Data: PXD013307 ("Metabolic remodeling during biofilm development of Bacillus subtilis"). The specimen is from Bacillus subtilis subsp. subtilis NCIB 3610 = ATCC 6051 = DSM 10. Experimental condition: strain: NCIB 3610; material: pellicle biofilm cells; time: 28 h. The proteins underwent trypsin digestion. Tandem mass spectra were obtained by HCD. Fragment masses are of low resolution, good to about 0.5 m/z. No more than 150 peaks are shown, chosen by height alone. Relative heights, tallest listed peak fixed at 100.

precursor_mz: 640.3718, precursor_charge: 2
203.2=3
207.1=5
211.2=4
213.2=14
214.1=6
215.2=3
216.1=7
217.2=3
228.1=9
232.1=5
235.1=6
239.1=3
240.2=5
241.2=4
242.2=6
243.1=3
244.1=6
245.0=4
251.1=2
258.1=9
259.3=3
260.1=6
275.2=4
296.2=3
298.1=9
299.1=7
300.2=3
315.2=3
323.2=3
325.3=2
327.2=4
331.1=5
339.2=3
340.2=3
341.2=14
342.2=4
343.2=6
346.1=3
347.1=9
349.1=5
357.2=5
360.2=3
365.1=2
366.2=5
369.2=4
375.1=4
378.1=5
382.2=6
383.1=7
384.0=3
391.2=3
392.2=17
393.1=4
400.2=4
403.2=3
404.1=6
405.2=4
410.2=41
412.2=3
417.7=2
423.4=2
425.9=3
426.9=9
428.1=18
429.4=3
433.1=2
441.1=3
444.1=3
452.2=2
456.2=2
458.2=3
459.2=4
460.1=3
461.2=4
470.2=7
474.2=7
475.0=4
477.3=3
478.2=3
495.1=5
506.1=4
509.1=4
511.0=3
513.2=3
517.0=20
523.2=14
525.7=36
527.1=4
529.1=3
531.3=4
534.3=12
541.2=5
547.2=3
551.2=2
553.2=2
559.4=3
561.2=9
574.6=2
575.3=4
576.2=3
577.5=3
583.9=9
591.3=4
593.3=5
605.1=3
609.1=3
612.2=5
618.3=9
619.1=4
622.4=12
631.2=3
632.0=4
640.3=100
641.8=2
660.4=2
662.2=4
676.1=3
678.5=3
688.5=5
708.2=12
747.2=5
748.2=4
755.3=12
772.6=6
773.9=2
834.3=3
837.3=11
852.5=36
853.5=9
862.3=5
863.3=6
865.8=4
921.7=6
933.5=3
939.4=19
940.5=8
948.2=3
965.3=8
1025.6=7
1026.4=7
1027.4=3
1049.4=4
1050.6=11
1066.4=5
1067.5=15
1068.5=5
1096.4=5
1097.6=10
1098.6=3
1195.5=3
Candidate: LVQSPHTGISIK - firm
Mods: none
Elemental formula: C57H98N16O17
Theoretical neutral mass: 1278.7296 Da
Error: -0.4 ppm
Intensity explained: 27%
Cleavages seen: 9 of 11
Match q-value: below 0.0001
Species: Bacillus subtilis
Assigned peaks: 410.2 = b(4)-H2O, 852.5 = y(8), 517.0 = y(5), 939.4 = y(9), 428.1 = b(4), 1067.5 = y(10), 213.2 = b(2), 341.2 = b(3), 755.3 = y(7), 426.9 = y(8)++, 618.3 = y(6), 853.5 = y(8) isotope, 347.1 = y(3), 583.9 = y(11)++, 940.5 = y(9) isotope, 260.1 = y(2), 242.2 = y(2)-H2O, 1068.5 = y(10) isotope, 400.2 = a(4), 662.2 = b(6), 323.2 = b(3)-H2O, 933.5 = b(9)